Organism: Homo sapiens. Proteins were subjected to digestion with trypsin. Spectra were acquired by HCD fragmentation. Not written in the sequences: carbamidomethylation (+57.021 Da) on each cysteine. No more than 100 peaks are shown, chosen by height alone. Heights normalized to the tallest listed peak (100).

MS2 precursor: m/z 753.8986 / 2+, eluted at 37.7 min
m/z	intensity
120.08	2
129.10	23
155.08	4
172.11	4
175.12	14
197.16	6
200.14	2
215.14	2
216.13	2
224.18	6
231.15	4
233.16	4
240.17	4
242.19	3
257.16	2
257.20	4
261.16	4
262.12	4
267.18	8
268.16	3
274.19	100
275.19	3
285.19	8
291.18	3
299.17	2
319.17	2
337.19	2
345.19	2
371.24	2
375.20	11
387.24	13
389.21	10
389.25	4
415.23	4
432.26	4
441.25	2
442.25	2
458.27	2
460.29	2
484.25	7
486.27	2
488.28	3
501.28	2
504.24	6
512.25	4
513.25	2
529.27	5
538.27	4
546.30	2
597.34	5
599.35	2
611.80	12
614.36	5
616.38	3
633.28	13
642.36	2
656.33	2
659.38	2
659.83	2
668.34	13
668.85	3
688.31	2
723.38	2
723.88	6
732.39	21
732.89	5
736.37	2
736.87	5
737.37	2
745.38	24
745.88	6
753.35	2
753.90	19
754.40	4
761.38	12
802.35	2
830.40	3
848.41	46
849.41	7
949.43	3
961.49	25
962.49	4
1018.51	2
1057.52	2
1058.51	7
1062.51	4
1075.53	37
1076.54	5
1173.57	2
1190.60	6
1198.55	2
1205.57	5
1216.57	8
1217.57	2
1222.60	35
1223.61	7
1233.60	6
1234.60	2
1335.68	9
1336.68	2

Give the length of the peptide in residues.
Residue count: 12.

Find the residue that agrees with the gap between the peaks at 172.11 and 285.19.
The two peaks differ by 113.08; this matches leucine or isoleucine (L/I), residue mass 113.08.

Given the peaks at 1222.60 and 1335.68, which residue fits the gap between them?
The residue matching the gap of 113.08 is leucine or isoleucine (L/I), residue mass 113.08.

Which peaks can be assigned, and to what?
175.12 -> y1 +R | 274.19 -> y2 +V | 389.21 -> y3 +D | 504.24 -> y4 +D | 633.28 -> y5 +E | 761.38 -> y6 +K | 848.41 -> y7 +S | 961.49 -> y8 +L | 1075.53 -> y9 +N | 538.27 -> y9^2 | 1222.60 -> y10 +F | 611.80 -> y10^2 | 1335.68 -> y11 +L | 668.34 -> y11^2 | 172.11 -> b1 +(+43.01)-K | 285.19 -> b2 +L | 432.26 -> b3 +F | 546.30 -> b4 +N | 659.38 -> b5 +L | 1233.60 -> b10 | 257.16 -> y2-NH3 | 830.40 -> y7-H2O | 1057.52 -> y9-H2O | 1058.51 -> y9-NH3 | 1205.57 -> y10-NH3 | 659.83 -> y11-NH3^2 | 267.18 -> b2-H2O | 268.16 -> b2-NH3 | 415.23 -> b3-NH3 | 529.27 -> b4-NH3 | 642.36 -> b5-NH3 | 1216.57 -> b10-NH3 | 257.20 -> a2 | 745.38 -> precursor-NH3^2 | 753.90 -> precursor^2 | 216.13 -> internal-SK | 233.16 -> internal-LF-CO | 261.16 -> internal-LF | 262.12 -> internal-FN | 375.20 -> internal-LFN | 488.28 -> internal-LFNL | 120.08 -> immonium F | 275.19 -> y2+i | 668.85 -> y11^2+i | 745.88 -> precursor-NH3^2+i | 754.40 -> precursor^2+i | 849.41 -> y7+i | 962.49 -> y8+i | 1076.54 -> y9+i | 1217.57 -> b10-NH3+i | 1223.61 -> y10+i | 1234.60 -> b10+i | 1336.68 -> y11+i

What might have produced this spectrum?
- (+43.01)-KLFNLSKEDDVR (prob. 0.99)

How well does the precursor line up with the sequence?
Since the calculated m/z is 753.8992, the error works out to -0.8 ppm.

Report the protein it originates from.
Small ribosomal subunit protein eS6 (RPS6, P62753), residues 143 to 154.

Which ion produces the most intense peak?
At m/z 274.19: y2, corresponding to the last 2 residues (VR), charge 1+.

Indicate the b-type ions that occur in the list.
b1, b2, b3, b4, b5 and b10.